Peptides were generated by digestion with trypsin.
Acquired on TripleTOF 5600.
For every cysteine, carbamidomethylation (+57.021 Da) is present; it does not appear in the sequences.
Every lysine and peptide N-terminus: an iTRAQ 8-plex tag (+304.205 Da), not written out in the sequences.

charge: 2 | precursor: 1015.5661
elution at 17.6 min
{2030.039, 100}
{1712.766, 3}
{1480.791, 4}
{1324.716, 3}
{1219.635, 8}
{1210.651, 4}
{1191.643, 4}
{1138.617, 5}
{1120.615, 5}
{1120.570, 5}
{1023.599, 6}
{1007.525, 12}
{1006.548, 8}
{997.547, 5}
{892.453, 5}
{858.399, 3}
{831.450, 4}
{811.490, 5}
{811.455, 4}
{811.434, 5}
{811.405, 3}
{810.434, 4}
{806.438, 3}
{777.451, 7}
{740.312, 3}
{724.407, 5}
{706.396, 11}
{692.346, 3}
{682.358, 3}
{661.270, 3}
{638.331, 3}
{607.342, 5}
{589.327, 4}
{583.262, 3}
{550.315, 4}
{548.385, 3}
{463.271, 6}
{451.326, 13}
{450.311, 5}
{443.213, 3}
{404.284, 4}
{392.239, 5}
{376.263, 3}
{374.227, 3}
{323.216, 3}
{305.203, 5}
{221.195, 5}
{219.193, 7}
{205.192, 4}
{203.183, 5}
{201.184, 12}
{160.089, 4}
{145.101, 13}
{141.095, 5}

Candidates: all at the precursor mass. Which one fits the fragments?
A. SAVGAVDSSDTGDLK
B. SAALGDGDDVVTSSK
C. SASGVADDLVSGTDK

The answer is SASGVADDLVSGTDK, option C. Matched fragment ions of the b and y series: 2 for A, 3 for B and 15 for C.

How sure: near certain, 99%
Matched peaks: 392.24 is b1; 443.21 is int DDLV; 451.33 is y1; 550.32 is b3; 589.33 is b4-H2O; 607.34 is b4; 706.40 is b5; 724.41 is y4; 777.45 is b6; 811.41 is y14-NH3^2+; 811.46 is y5; 892.45 is b7; 1006.55 is p-H2O^2+; 1023.60 is y7; 1120.57 is b9; 1120.62 is y8-H2O; 1138.62 is y8; 1219.64 is b10; 1324.72 is y10; 1480.79 is y12